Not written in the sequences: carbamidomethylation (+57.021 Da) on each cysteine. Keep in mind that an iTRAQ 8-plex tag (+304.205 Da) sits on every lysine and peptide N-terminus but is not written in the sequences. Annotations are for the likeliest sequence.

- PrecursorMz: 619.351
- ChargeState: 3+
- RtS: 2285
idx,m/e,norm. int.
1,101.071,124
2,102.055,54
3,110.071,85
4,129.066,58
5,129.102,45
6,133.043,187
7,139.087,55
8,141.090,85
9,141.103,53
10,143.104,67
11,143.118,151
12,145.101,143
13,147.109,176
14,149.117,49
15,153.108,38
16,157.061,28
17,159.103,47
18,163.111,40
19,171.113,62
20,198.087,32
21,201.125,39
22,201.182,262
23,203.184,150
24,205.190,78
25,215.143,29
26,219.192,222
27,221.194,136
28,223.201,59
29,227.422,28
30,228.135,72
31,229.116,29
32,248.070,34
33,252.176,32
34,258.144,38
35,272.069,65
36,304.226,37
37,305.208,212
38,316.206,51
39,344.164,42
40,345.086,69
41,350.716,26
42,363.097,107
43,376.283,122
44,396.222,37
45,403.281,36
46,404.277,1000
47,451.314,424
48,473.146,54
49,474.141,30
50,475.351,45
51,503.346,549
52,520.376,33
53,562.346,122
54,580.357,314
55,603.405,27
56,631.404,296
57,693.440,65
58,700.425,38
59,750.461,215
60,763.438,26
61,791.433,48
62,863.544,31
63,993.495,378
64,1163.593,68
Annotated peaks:
y1 +K: 451.314
y2 +E: 580.357
y3 +L: 693.440
y4 +G: 750.461
y5 +L: 863.544
b1 +V: 404.277
b2 +V: 503.346
b3 +Q: 631.404
b4 +C: 791.433
b6 +SD: 993.495
b8 +LG: 1163.593
y2-18: 562.346
a1: 376.283
a2: 475.351
a3: 603.405
a4: 763.438
int. LG-28: 143.118
int. LG: 171.113
int. VQ: 228.135
int. DL: 229.116
int. CS: 248.070
int. CSD-18: 345.086
int. CSD: 363.097
imm. Q: 101.071
imm. E: 102.055
imm. C(cam): 133.043
intact tag: 305.208
Candidate: VVQCSDLGLEK [0.99]
Molecular formula: C66[13C]14H138N20[15N]2O25S | Monoisotopic mass: 1855.0335 Da | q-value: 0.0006 | Precursor neutral mass: 1855.031 Da

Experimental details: The origin of the sample is Capra hircus. Experimental condition: strain: Anhui white goat; material: ovary; itraq mix: prepubertal and pubertal ovaries. The proteins were cleaved with trypsin. Acquired on Q Exactive HF.